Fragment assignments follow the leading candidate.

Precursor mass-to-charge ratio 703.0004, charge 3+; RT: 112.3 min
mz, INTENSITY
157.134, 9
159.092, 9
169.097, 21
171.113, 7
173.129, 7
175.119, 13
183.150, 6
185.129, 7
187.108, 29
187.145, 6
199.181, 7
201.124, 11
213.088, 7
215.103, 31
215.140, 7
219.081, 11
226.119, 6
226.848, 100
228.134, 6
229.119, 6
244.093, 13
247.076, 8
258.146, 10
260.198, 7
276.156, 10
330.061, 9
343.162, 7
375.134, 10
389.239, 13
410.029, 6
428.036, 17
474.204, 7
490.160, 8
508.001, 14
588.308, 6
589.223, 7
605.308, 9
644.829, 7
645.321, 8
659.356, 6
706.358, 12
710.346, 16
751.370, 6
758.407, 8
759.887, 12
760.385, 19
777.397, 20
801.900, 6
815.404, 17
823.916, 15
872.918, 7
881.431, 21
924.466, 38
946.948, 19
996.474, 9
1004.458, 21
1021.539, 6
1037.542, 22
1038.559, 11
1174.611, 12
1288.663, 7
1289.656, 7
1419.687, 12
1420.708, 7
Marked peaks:
m/z 276.156: y2
m/z 389.239: y3
m/z 605.308: y5
m/z 706.358: y6
m/z 777.397: y7
m/z 924.466: y8
m/z 1037.542: y9
m/z 1174.611: y10
m/z 1288.663: y11
m/z 644.829: y11^2
m/z 1419.687: y12
m/z 710.346: y12^2
m/z 759.887: y13^2
m/z 823.916: y14^2
m/z 881.431: y15^2
m/z 946.948: y16^2
m/z 1004.458: y17^2
m/z 215.103: b2
m/z 589.223: b5
m/z 258.146: y2-H2O
m/z 760.385: y7-NH3
m/z 751.370: y13-NH3^2
m/z 815.404: y14-NH3^2
m/z 872.918: y15-NH3^2
m/z 187.108: a2
m/z 201.124: internal DL-CO
m/z 219.081: internal DM-CO
m/z 228.134: internal QV
m/z 229.119: internal DL
m/z 244.093: internal DQ
m/z 247.076: internal DM
m/z 343.162: internal DQV
m/z 375.134: internal MDQ
m/z 474.204: internal MDQV
m/z 490.160: internal DMDQ
m/z 1289.656: y11 isotope
Assignment: VDMDQVMNHLFATTDLEK [very strong]
Molecular formula: C90H143N23O31S2; Calculated mass: 2105.9762 Da; Precursor mass error: +1.5 ppm; Explained intensity: 59%; Bonds covered: 15 of 17; Species: Escherichia coli; Residues the ladder does not order: T14-D15, E17-K18

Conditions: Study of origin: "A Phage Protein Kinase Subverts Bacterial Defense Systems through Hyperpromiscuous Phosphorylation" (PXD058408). Organism of origin: Escherichia coli. Recorded for this sample: material: cells. Digestion of the proteins employed trypsin. Precursor fragmentation: HCD.